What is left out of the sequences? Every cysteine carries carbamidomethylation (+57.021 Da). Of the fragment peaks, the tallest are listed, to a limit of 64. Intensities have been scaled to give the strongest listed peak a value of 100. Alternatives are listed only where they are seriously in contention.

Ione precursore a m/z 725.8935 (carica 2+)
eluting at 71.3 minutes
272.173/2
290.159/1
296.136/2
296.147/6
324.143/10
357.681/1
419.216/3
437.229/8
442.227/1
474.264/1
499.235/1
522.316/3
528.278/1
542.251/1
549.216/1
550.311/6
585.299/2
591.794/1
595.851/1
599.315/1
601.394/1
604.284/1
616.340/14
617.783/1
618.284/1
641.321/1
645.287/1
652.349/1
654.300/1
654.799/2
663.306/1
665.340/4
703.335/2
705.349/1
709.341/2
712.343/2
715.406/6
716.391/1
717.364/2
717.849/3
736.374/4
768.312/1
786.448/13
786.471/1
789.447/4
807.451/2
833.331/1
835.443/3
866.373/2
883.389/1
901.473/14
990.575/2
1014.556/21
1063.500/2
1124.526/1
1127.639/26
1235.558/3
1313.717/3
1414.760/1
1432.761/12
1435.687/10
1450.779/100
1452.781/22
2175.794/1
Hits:
1) HWILDAVPSIGSR, probability 0.99
Mods: none; Molecular formula: C66H103N19O18; Calculated monoisotopic mass: 1449.7728 Da; Bond coverage: 7 of 12
Fragment matches:
272.173/2 <unassigned>
290.159/1 <unassigned>
296.136/2 <unassigned>
296.147/6 <a2>
324.143/10 <b2>
357.681/1 <unassigned>
419.216/3 <b3-H2O>
437.229/8 <b3>
442.227/1 <y9-H2O^2+>
474.264/1 <unassigned>
499.235/1 <unassigned>
522.316/3 <a4>
528.278/1 <WILD internal>
542.251/1 <unassigned>
549.216/1 <unassigned>
550.311/6 <b4>
585.299/2 <unassigned>
591.794/1 <unassigned>
595.851/1 <unassigned>
599.315/1 <y6-NH3>
601.394/1 <unassigned>
604.284/1 <unassigned>
616.340/14 <y6>
617.783/1 <unassigned>
618.284/1 <unassigned>
641.321/1 <unassigned>
645.287/1 <unassigned>
652.349/1 <unassigned>
654.300/1 <unassigned>
654.799/2 <unassigned>
663.306/1 <unassigned>
665.340/4 <b5>
703.335/2 <unassigned>
705.349/1 <unassigned>
709.341/2 <unassigned>
712.343/2 <unassigned>
715.406/6 <y7>
716.391/1 <unassigned>
717.364/2 <unassigned>
717.849/3 <unassigned>
736.374/4 <b6>
768.312/1 <unassigned>
786.448/13 <y8>
786.471/1 <unassigned>
789.447/4 <unassigned>
807.451/2 <a7>
833.331/1 <unassigned>
835.443/3 <b7>
866.373/2 <unassigned>
883.389/1 <unassigned>
901.473/14 <y9>
990.575/2 <unassigned>
1014.556/21 <y10>
1063.500/2 <unassigned>
1124.526/1 <unassigned>
1127.639/26 <y11>
1235.558/3 <unassigned>
1313.717/3 <y12>
1414.760/1 <unassigned>
1432.761/12 <unassigned>
1435.687/10 <unassigned>
1450.779/100 <parent>
1452.781/22 <unassigned>
2175.794/1 <unassigned>

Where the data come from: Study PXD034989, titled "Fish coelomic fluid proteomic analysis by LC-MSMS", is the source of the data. The digesting enzyme was trypsin. Instrument: timsTOF Pro.